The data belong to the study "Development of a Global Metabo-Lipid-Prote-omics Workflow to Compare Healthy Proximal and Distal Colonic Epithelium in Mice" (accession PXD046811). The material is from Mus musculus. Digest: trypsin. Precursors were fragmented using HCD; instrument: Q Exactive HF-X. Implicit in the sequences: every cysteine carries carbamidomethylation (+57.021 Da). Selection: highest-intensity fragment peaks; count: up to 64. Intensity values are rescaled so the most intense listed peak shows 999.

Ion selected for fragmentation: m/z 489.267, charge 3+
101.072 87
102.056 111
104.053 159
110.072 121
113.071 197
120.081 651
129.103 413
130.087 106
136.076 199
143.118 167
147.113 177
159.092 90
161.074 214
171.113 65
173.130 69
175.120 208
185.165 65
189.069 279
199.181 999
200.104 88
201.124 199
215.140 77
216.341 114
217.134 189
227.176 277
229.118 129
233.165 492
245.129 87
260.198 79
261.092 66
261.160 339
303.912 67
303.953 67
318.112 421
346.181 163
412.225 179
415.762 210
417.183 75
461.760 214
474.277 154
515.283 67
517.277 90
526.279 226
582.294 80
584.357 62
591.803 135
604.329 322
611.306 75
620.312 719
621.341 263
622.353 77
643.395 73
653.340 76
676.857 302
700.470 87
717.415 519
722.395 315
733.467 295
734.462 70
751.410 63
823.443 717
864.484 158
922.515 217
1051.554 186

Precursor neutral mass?
1464.779 Da, obtained as 3 × (m/z − 1.00728).

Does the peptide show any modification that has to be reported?
No, nothing to report.

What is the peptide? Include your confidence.
ILGMEVTTFKGNR
Confidence: secure, 99%
Other candidates: none

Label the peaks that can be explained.
m/z 199.181: a2
m/z 620.312: y11(2+)
m/z 823.443: y7
m/z 120.081: imm F
m/z 318.112: internal-GME
m/z 604.329: y5-NH3
m/z 722.395: y6
m/z 676.857: y12(2+)
m/z 189.069: internal-GM
m/z 227.176: b2
m/z 621.341: y5
m/z 526.279: y9(2+)
m/z 922.515: y8
m/z 161.074: internal-GM-CO
m/z 461.760: y8(2+)
m/z 175.120: y1
m/z 201.124: internal-VT
m/z 1051.554: y9
m/z 412.225: y7(2+)
m/z 143.118: internal-LG-CO
m/z 346.181: y3
m/z 104.053: imm M
m/z 474.277: y4
m/z 591.803: y10(2+)
m/z 229.118: internal-EV
m/z 102.056: imm E
m/z 517.277: y9-H2O(2+)
m/z 611.306: y11-H2O(2+)
m/z 417.183: internal-GMEV
m/z 173.130: internal-VT-CO
m/z 261.092: internal-ME
m/z 171.113: internal-LG

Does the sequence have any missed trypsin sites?
Count: 1. Location: after K10.

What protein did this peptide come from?
Glyoxalase domain-containing protein 5 (Glod5, Q9D8I3), residues 46 to 58.